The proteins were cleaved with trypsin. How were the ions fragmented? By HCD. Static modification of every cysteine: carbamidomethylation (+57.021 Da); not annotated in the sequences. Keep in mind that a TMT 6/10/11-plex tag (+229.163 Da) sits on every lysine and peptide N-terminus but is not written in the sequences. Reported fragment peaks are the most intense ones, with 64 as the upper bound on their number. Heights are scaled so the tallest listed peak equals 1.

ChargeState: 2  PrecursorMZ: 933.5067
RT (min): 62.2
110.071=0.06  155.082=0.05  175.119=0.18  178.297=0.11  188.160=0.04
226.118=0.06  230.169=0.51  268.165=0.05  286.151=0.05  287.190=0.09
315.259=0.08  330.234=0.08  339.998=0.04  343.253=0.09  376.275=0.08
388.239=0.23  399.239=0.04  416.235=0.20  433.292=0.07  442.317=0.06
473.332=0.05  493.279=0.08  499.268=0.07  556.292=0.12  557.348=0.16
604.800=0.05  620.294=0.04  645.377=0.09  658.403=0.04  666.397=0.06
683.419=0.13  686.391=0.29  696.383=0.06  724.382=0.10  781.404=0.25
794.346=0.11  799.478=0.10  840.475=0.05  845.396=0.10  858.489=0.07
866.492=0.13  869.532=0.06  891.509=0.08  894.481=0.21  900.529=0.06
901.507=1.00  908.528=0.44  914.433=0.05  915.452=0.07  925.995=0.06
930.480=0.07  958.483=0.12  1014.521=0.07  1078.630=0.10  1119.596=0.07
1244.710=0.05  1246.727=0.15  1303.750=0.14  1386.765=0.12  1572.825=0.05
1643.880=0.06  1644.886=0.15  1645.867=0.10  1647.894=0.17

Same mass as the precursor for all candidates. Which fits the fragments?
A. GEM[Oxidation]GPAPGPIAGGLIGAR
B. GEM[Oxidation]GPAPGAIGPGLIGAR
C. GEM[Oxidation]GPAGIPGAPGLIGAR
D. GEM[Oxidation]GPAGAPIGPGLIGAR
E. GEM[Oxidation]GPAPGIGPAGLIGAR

The answer is GEM[Oxidation]GPAGIPGAPGLIGAR, option C. Matched b and y ions by option: 7 for A, 8 for B, 11 for C, 9 for D and 7 for E.

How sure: confident, 99%
Annotated peaks: 175.119: y1, 226.118: internal GPA, 230.169: intact tag, 268.165: internal GIP, 286.151: y3-NH3, 287.190: b1, 388.239: a2, 399.239: y4-NH3, 416.235: b2, 493.279: internal PAGIPG, 499.268: b3-CH4SO, 556.292: b4-CH4SO, 620.294: b4, 666.397: y7-NH3, 683.419: y7, 724.382: b6-CH4SO, 781.404: y17-H2O(2+), 845.396: b7, 891.509: y10-NH3, 894.481: b8-CH4SO, 901.507: precursor-CH4SO(2+), 908.528: y10, 958.483: b8, 1078.630: y12, 1119.596: b11-CH4SO, 1246.727: y14, 1303.750: y15